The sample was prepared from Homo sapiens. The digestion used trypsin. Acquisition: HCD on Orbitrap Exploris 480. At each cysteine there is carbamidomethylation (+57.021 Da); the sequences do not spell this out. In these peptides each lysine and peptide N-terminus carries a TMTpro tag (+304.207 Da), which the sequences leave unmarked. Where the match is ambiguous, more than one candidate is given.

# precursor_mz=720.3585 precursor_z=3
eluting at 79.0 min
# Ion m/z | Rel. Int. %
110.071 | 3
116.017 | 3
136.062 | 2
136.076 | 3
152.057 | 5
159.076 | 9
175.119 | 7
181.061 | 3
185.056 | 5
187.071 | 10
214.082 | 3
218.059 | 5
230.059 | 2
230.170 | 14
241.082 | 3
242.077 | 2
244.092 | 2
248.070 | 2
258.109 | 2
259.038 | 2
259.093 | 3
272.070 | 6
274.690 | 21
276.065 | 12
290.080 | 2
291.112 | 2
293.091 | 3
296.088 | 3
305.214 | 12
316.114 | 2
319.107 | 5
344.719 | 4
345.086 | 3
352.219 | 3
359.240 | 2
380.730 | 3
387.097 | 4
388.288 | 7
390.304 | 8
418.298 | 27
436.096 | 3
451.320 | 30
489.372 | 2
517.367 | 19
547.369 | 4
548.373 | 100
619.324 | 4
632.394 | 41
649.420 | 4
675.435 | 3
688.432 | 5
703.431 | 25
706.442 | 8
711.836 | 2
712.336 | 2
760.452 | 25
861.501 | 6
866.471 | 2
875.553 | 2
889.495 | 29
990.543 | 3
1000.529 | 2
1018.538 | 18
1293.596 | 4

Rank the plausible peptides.
LVDAGEECDCGTPK
ID confidence: 99%
Next best: -

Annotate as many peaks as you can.
| m/z | ion |
|---|---|
| 548.373 | y2 |
| 632.394 | b3 |
| 451.320 | y1 |
| 889.495 | b6 |
| 418.298 | b1 |
| 760.452 | b5 |
| 703.431 | b4 |
| 274.690 | y2++ |
| 517.367 | b2 |
| 1018.538 | b7 |
| 305.214 | cleaved tag |
| 276.065 | internal-CD |
| 187.071 | internal-DA |
| 159.076 | internal-GT |
| 390.304 | a1 |
| 706.442 | y4 |
| 861.501 | a6 |
| 272.070 | internal-EC-H2O |
| 319.107 | internal-CGT |
| 688.432 | y4-H2O |
| 218.059 | internal-CG |
| 1293.596 | b9 |
| 649.420 | y3 |
| 344.719 | y4-H2O++ |
| 990.543 | a7 |
| 241.082 | internal-EE-H2O |
| 259.093 | internal-EE |
| 675.435 | a4 |
| 436.096 | internal-CDC |
| 258.109 | internal-AGE |
| 248.070 | internal-CD-CO |
| 489.372 | a2 |
| 290.080 | internal-EC |
| 316.114 | internal-GEE |
| 866.471 | y5 |
| 1000.529 | b7-H2O |
| 244.092 | internal-DAG |

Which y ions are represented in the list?
y1, y2, y3, y4 and y5.

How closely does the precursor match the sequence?
Computed m/z 720.3583, giving +0.2 ppm error.

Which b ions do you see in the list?
b1, b2, b3, b4, b5, b6, b7 and b9.

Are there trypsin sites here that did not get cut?
The peptide contains none.